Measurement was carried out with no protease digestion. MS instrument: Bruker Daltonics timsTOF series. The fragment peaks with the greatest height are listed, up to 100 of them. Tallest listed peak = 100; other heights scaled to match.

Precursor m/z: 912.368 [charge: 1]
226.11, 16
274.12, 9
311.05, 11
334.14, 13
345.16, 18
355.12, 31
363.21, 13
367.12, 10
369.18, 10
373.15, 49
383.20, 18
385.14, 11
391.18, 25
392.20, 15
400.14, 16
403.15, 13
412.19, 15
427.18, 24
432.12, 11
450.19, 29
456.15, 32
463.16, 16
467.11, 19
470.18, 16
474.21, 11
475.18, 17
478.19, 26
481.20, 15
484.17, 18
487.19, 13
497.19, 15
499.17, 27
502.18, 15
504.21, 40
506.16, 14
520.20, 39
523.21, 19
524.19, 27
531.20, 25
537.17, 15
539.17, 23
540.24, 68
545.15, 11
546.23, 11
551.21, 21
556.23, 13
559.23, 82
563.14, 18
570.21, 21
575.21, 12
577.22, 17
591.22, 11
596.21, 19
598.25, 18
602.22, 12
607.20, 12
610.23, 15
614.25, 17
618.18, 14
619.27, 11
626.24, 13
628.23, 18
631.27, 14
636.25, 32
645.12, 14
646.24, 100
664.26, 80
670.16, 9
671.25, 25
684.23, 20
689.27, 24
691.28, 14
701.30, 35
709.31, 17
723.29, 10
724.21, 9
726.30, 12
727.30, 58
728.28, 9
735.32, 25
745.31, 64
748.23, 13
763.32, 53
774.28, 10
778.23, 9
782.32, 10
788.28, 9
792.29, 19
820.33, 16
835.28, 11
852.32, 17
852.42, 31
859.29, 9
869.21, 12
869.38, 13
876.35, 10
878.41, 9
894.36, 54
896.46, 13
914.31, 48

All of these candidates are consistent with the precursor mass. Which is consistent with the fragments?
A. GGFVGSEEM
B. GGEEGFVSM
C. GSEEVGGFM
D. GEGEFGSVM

Candidate D.

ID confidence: very high
Fragment assignments: {"334.14": "int GEF", "520.20": "b5", "540.24": "y5", "577.22": "b6", "636.25": "a7", "646.24": "b7-18", "664.26": "b7", "726.30": "y7", "735.32": "a8", "745.31": "b8-18", "763.32": "b8", "894.36": "parent-18"}